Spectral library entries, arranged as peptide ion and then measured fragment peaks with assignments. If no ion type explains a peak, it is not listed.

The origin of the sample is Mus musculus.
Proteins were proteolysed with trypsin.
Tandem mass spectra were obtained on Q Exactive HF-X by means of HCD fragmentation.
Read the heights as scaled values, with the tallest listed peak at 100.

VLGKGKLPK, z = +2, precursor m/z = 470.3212
70.066 25 imm(P)
72.081 25 imm(V)
84.081 24 imm(K-NH3)
86.097 100 imm(L/I)
129.102 46 y1-H2O
130.086 7 y1-NH3
147.113 22 y1
185.165 82 a2
213.160 22 b2
226.155 17 y2-H2O
244.165 40 y2
299.208 5 int. LGK
357.248 8 y3
364.244 24 y7^2+
371.240 7 int. GKGK
420.787 46 y8^2+
461.313 6 precursor-H2O^2+
542.364 11 y5
696.472 6 b7
727.482 28 y7
Match confidence: near certain

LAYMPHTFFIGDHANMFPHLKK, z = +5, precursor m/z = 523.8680
185.128 64 b2
275.207 43 y2
388.292 34 y3
611.830 27 y10^2+
622.404 100 y5
669.337 33 y11^2+
680.680 44 y17^3+
697.855 33 y12^2+
713.031 46 y18^3+
713.362 87 y18^3+ isotope
754.390 33 y13^2+
827.925 25 y14^2+
828.424 28 y14^2+ isotope
901.466 23 y15^2+
951.992 43 y16^2+
952.491 63 y16^2+ isotope
Match confidence: near certain

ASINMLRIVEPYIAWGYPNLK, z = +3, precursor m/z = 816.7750
200.138 5 int. IN-CO
212.103 19 int. PN
228.134 5 int. IN
230.128 4 int. AW-CO
233.128 31 int. PY-CO
254.149 5 b3-H2O
258.122 5 int. AW
260.196 8 y2
261.122 34 int. PY
325.186 15 int. PNL
393.717 9 b7^2+
430.717 10 y7-NH3^2+
445.241 8 int. PYIA
454.266 10 y4-NH3
471.291 100 y4
564.317 7 b10^2+
612.841 13 b11^2+
634.354 19 y5
691.376 80 y6
786.428 19 b7
877.454 73 y7
899.514 22 b8
948.491 75 y8
970.585 12 a9
998.581 28 b9
1061.578 20 y9
1089.072 4 y18^2+
1089.575 6 y18^2+ isotope
1110.583 5 b10-NH3
1127.621 93 b10
1224.641 7 y10
1321.686 16 y11
1359.745 14 a12
1387.741 49 b12
1472.824 9 a13
1500.816 8 b13
1571.853 20 b14
Match confidence: near certain